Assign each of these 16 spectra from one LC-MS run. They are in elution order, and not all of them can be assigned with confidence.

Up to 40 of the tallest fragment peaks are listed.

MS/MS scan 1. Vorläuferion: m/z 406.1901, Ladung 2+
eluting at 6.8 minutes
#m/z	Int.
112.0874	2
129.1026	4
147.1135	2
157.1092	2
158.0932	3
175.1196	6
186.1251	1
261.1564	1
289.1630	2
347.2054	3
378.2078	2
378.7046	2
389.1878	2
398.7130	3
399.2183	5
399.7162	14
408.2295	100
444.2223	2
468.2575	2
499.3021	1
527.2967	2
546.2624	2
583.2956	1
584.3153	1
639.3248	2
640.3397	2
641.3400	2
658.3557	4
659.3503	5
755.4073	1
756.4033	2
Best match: no confident match

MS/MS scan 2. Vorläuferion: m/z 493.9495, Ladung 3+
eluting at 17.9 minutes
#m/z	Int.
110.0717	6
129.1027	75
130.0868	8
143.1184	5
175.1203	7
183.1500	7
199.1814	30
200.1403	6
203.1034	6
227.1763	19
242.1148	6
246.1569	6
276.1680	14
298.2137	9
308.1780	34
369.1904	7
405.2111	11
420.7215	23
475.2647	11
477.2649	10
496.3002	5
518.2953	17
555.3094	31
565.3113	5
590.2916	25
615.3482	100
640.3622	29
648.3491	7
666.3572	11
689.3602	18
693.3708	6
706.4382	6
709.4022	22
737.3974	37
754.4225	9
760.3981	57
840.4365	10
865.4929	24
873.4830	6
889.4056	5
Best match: unidentified
Some peaks fit a peptide that may have been co-isolated: LLAVDAAASR/2 at m/z 493.79, with y1 175.1203, b2 227.1763, b3 298.2137, y5 475.2647, y6 590.2916, y7 689.3602, y8 760.3981, y9 873.4830

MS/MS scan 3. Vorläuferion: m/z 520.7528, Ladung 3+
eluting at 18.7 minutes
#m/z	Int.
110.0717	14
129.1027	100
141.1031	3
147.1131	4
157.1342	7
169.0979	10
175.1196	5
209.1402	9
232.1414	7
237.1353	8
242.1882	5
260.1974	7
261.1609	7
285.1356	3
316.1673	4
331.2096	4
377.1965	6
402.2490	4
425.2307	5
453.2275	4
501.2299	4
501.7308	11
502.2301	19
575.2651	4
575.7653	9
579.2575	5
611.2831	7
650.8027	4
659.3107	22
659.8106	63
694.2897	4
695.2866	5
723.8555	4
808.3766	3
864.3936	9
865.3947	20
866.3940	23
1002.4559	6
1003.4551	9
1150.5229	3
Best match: no confident match

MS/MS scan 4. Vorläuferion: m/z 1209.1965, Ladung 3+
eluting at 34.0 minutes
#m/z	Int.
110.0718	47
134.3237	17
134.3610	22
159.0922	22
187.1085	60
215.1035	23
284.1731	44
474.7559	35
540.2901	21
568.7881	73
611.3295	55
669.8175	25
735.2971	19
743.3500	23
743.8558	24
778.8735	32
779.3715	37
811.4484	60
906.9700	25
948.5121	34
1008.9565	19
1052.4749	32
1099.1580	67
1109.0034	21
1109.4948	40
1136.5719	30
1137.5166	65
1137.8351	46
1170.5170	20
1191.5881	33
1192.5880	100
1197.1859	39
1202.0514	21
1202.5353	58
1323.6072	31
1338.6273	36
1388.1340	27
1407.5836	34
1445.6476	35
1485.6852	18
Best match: unknown
Some peaks fit a peptide that may have been co-isolated: DVDGSNFDENKWNSGSWEAFSDGMHSIAQQHK/3 at m/z 1208.53, with b2 215.1035, y2 284.1731, y4 540.2901, y5 611.3295, b7 735.2971, y12 1338.6273, b12 1407.5836, y13 1485.6852

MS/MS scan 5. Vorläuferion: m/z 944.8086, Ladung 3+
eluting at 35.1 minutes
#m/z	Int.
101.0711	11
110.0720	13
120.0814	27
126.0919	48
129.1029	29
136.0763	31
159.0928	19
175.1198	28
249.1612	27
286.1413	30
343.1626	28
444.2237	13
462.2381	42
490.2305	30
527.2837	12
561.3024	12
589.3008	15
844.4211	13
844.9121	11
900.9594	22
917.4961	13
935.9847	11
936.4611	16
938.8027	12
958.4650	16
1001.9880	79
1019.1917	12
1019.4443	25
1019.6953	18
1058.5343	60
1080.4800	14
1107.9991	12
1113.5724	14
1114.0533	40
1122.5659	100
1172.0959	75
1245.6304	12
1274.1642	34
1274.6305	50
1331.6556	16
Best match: K[Acetyl]DGFVQISDIFAETADQEREHAKR - 0.98
Error: +7.1 ppm
Matched intensity: 68%
Annotation:
m/z 101.0711: immonium Q
m/z 110.0720: immonium H
m/z 120.0814: immonium F
m/z 126.0919: immonium K(ac)-NH3
m/z 175.1198: y1
m/z 286.1413: b2
m/z 343.1626: b3
m/z 462.2381: a4
m/z 490.2305: b4
m/z 527.2837: y8 2+
m/z 561.3024: a5
m/z 589.3008: b5
m/z 844.4211: y14 2+
m/z 900.9594: y15 2+
m/z 938.8027: prec-H2O 3+
m/z 958.4650: y16 2+
m/z 1001.9880: y17 2+
m/z 1058.5343: y18 2+
m/z 1114.0533: y19-NH3 2+
m/z 1122.5659: y19 2+
m/z 1172.0959: y20 2+
m/z 1245.6304: y21 2+
m/z 1331.6556: y23 2+

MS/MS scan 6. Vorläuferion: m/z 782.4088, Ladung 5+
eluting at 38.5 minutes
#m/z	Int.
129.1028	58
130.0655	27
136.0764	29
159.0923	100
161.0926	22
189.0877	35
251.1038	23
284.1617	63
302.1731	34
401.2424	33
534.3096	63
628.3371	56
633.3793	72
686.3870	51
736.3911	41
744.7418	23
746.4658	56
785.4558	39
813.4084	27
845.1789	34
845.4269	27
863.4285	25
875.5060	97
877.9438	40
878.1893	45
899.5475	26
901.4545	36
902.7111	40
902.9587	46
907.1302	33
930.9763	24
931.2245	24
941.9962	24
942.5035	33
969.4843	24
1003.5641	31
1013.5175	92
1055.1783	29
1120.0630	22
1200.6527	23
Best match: not identified

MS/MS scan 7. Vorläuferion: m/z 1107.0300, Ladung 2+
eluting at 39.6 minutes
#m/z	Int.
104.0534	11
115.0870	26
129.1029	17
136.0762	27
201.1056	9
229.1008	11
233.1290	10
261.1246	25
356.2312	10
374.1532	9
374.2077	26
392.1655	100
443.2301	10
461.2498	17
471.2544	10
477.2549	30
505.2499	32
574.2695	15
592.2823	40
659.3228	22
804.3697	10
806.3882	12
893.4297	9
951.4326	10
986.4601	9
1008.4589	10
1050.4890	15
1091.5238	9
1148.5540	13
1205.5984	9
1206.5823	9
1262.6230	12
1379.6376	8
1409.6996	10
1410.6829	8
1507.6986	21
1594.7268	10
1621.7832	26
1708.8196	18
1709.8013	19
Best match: unknown

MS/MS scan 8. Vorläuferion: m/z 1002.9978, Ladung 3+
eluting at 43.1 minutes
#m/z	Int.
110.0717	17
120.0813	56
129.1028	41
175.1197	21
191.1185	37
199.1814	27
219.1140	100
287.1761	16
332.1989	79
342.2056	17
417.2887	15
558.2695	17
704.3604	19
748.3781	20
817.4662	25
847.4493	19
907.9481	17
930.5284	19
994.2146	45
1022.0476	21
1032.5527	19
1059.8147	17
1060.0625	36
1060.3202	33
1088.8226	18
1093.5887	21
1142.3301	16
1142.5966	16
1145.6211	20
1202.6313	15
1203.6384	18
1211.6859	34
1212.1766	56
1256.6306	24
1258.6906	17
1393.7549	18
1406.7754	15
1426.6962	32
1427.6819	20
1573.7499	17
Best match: unknown
Some peaks fit a peptide that may have been co-isolated: TGTTAFSDMYLIEDATLR/2 at m/z 1002.99, with y1 175.1197, y6 704.3604, y8 930.5284, y9 1093.5887, y12 1426.6962, y13 1573.7499

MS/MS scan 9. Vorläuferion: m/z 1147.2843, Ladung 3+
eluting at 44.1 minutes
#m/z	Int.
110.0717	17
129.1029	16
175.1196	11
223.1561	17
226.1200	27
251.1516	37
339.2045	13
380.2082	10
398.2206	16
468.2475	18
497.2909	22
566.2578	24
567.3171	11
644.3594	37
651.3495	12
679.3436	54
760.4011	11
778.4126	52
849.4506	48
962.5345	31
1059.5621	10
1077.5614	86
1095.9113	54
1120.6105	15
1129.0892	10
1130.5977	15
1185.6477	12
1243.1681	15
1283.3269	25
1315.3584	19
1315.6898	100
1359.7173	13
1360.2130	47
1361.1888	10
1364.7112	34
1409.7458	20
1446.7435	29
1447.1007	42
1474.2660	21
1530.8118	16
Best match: no peptide assigned

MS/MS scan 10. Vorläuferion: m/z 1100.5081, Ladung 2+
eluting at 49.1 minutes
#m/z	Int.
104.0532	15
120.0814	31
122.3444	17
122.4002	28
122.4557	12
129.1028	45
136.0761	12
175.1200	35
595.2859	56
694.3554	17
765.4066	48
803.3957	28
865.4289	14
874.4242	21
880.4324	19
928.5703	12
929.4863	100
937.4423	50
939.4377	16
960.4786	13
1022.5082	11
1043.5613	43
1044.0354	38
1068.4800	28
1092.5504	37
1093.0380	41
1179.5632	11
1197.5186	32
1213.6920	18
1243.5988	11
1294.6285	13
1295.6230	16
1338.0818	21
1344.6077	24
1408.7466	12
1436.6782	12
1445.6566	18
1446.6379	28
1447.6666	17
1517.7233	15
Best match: none found
Some peaks fit a peptide that may have been co-isolated: KNMMNAIAFSSVMEQTATFEMGDAVGSFER/3 at m/z 1100.50, with y1 175.1200, y5 595.2859, y6 694.3554, b7 803.3957, b8 874.4242, y9 937.4423, y10 1068.4800, y11 1197.5186, b12 1294.6285

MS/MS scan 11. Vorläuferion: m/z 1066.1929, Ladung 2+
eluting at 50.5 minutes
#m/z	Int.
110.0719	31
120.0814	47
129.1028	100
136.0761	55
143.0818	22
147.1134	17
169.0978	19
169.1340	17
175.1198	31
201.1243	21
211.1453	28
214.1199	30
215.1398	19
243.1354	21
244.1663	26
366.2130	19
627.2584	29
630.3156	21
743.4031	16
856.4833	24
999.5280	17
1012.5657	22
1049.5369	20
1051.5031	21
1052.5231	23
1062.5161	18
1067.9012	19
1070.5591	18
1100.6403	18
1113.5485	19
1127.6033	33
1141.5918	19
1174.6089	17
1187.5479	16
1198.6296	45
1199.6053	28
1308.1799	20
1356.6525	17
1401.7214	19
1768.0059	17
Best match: not identified

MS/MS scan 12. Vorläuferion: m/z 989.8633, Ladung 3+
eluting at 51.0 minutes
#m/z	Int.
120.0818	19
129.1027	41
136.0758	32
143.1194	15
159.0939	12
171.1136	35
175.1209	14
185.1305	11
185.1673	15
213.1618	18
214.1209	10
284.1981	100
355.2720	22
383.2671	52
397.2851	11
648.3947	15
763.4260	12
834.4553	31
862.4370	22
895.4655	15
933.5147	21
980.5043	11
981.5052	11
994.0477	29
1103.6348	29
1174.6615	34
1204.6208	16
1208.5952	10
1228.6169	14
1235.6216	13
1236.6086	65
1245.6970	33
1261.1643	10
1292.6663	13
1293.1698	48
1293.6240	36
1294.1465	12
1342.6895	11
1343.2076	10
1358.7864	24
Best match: no confident match

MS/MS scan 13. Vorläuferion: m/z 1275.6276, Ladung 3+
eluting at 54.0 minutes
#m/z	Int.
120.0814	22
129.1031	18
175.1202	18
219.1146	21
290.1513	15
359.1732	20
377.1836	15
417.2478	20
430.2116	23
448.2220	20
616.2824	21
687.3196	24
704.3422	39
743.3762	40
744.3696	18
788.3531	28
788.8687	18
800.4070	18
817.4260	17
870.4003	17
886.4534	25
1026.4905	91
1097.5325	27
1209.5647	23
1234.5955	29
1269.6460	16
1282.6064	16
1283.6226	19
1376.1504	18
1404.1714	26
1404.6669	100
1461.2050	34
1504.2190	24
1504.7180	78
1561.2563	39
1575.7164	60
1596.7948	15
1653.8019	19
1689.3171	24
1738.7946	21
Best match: unassigned
Some peaks fit a peptide that may have been co-isolated: FAASAANALSIGSVFYMSALLYPEDHAPGEPNDLER/3 at m/z 1275.29, with y1 175.1202, b2 219.1146, b3 290.1513, b4 377.1836, y3 417.2478, b5 448.2220, b9 817.4260, y9 1026.4905

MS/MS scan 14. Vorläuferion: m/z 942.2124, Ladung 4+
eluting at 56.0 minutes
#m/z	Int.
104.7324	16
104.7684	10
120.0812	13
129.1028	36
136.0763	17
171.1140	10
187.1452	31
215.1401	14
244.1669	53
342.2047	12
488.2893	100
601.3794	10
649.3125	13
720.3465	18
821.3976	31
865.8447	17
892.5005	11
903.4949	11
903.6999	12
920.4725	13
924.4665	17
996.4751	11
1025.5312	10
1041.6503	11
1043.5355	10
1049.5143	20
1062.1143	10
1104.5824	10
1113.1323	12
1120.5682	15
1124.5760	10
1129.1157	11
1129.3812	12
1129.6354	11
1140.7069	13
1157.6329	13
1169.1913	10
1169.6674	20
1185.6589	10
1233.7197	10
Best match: none found

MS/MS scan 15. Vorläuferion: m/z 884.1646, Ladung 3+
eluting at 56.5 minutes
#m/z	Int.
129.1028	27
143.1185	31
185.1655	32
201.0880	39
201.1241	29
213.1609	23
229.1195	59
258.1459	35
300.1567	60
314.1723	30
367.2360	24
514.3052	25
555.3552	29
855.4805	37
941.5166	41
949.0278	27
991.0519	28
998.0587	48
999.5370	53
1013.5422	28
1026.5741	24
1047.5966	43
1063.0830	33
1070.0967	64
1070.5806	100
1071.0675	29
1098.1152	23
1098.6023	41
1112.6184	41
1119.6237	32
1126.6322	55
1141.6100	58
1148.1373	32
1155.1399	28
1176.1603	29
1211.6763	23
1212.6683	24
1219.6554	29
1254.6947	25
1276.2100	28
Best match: not identified

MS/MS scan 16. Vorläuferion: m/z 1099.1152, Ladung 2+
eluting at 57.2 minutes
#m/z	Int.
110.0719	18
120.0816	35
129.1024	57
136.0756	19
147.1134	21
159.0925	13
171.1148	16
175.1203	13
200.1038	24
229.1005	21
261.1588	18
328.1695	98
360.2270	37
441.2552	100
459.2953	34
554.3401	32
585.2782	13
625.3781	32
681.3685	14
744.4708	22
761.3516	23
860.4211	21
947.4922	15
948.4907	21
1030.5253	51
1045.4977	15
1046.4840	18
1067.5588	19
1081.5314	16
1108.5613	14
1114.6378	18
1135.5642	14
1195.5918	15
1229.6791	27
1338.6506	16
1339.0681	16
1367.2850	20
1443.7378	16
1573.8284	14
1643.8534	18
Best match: not identified

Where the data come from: Species listed for the study: Nitratidesulfovibrio vulgaris str. Hildenborough and Methanococcus maripaludis S2. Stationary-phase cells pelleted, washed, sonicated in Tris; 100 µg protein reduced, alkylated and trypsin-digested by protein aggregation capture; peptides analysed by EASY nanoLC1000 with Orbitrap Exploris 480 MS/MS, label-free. Peptides were produced with trypsin as the protease. Instrument: Orbitrap Exploris 480; fragmentation: HCD.